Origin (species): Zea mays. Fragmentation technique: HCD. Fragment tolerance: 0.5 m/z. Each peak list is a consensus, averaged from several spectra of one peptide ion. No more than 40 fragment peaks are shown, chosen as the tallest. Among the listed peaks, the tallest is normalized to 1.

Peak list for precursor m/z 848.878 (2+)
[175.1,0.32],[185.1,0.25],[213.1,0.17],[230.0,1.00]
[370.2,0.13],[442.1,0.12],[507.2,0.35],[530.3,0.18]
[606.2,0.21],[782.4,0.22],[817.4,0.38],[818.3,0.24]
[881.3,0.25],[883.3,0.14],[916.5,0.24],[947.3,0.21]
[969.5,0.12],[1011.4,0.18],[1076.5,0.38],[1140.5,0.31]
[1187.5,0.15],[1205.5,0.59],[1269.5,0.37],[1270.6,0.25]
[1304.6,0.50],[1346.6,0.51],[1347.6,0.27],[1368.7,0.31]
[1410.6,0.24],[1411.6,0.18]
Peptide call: NDVVEEEEFVQGM[+15.9949]R
Probability: 99%
Could also be: none close
Modified residues: oxidation on M13
Elemental formula: C70H109N19O28S
Calculated mass: 1695.7410 Da
Explained intensity: 41%
Stretches of unproven order: N1-D2, E8-F9, Q11-M13
Peak annotations:
175.1,y1
507.2,y4
606.2,y5
442.1,y7^2+
1011.4,y8
1140.5,y9
1269.5,y10
1368.7,y11
230.0,b2
213.1,b2-17
1270.6,y10 isotope